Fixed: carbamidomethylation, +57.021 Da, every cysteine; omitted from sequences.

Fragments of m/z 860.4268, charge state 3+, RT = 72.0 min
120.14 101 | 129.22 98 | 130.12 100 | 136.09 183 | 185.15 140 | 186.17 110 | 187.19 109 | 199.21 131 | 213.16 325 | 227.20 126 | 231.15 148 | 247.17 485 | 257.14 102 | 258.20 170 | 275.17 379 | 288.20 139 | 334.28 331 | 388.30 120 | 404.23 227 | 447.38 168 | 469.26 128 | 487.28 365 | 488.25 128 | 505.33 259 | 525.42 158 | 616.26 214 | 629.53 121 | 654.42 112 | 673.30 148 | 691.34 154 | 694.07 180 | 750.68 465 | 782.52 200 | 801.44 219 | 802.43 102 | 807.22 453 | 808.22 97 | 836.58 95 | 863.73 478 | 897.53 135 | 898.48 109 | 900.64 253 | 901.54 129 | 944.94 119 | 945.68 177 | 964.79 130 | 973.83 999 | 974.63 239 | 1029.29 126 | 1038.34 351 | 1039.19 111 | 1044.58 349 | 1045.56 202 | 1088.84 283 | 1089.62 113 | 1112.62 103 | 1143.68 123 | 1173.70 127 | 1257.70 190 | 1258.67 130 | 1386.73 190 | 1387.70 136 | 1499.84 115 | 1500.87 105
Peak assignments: 388.30 = y3, 525.42 = y4, 654.42 = y5, 782.52 = y6, 897.53 = y7, 1044.58 = y8, 1143.68 = y9, 1257.70 = y10, 629.53 = y10^2, 1386.73 = y11, 694.07 = y11^2, 1499.84 = y12, 750.68 = y12^2, 807.22 = y13^2, 863.73 = y14^2, 944.94 = y15^2, 973.83 = y16^2, 1038.34 = y17^2, 1088.84 = y18^2, 404.23 = b3, 505.33 = b4, 691.34 = b6, 130.12 = y1-NH3, 487.28 = b4-H2O, 616.26 = b5-H2O, 673.30 = b6-H2O, 247.17 = a2, 257.14 = b2-H2O or y2-H2O, 258.20 = y2-NH3 or b2-NH3, 275.17 = b2 or y2, 120.14 = immonium F, 136.09 = immonium Y, 1045.56 = y8 13C, 1258.67 = y10 13C, 1387.70 = y11 13C, 1500.87 = y12 13C
Rank 1: (pyro)-QYETEGYLIIENVFDKEHIQK (almost certain, 99%)
Bonds covered: 16 of 20
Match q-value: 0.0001

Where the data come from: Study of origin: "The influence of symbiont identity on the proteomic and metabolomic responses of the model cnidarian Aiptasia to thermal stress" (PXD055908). Source organism: Exaiptasia diaphana. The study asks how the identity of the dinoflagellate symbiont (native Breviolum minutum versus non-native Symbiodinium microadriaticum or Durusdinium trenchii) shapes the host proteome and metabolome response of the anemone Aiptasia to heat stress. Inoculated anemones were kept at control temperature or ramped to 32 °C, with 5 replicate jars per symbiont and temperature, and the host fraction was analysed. Proteolysis: trypsin. Fragmentation by HCD; spectra measured on Orbitrap Fusion Lumos. MS2 resolution: low (0.5 m/z tolerance).